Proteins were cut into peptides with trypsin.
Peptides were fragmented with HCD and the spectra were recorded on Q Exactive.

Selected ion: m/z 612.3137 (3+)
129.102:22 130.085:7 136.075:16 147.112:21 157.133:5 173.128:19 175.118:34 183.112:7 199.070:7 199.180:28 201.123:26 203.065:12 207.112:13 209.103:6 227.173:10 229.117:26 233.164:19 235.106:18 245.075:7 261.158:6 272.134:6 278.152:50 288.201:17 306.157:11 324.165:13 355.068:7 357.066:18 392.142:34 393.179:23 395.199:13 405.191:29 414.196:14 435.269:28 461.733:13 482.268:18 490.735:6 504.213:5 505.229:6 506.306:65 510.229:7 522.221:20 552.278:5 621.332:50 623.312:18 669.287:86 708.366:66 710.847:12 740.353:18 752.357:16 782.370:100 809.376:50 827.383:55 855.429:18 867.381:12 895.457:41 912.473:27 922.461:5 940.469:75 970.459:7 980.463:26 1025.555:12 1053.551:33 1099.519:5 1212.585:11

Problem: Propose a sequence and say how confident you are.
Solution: DRPIEESLILFEDMK
Estimated probability: 99%

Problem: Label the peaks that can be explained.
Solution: 147.112 = y1 | 278.152 = y2 | 393.179 = y3 | 522.221 = y4 | 669.287 = y5 | 782.370 = y6 | 895.457 = y7 | 272.134 = b2 | 482.268 = b4 | 306.157 = b5²⁺ | 740.353 = b6 | 827.383 = b7 | 414.196 = b7²⁺ | 940.469 = b8 | 1053.551 = b9 | 129.102 = y1-H2O | 130.085 = y1-NH3 | 504.213 = y4-H2O | 809.376 = b7-H2O | 405.191 = b7-H2O²⁺ | 922.461 = b8-H2O | 461.733 = b8-H2O²⁺ | 912.473 = a8 | 1025.555 = a9 | 173.128 = internal SL-CO | 183.112 = internal SL-H2O | 199.180 = internal LI-CO | 201.123 = internal SL | 227.173 = internal LI | 233.164 = internal LF-CO | 245.075 = internal ED | 261.158 = internal LF | 392.142 = internal FED | 505.229 = internal LFED